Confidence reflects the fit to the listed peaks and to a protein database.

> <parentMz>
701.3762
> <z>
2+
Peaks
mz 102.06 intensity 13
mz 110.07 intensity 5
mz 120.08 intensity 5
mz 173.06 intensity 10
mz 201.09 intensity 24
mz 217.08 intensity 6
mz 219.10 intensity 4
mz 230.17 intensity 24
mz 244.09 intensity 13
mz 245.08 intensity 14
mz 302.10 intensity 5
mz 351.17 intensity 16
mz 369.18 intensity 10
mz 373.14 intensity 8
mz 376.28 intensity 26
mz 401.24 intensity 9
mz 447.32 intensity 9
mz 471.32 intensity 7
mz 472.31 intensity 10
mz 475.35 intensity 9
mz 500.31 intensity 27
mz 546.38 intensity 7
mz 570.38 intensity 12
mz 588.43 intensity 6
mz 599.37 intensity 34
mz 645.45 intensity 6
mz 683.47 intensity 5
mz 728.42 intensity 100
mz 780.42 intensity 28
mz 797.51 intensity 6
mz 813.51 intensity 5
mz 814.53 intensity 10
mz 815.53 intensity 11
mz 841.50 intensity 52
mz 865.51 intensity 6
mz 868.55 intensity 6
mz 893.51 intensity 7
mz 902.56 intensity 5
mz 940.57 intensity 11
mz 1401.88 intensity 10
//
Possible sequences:
  (+229.16)-GNVVELVAGDEA: high, 99%
PTMs: a TMT 6/10/11-plex tag on the N-terminus
Theoretical neutral mass: 1400.7350 Da
Mass error: +2.0 ppm
Share of listed intensity explained: 63%
Bonds covered: 7 of 11
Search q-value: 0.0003
Protein's organism: Cupriavidus necator
Peptide ends: one end was not made by the enzyme
Stretches of unproven order: G1-N2, A8-D10, E11-A12
Fragment matches:
  102.06 imm E
  173.06 int. GD
  201.09 y2-18
  217.08 int. DE-28
  219.10 y2
  230.17 cleaved tag
  244.09 int. AGD
  245.08 int. DE
  302.10 int. GDE
  373.14 y4-18
  401.24 b2
  472.31 a3
  500.31 b3
  599.37 b4
  728.42 b5
  813.51 a6
  841.50 b6
  940.57 b7

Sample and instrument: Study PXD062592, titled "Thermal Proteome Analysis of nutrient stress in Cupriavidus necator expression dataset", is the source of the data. In terms of species, the sample is from Cupriavidus necator H16. Conditions of this sample: strain: H16; material: cells. Proteins were cut into peptides with trypsin. The spectra were recorded on Q Exactive. The peak lists were processed by MaxQuant, which moves fragments of known charge to their 1+ m/z.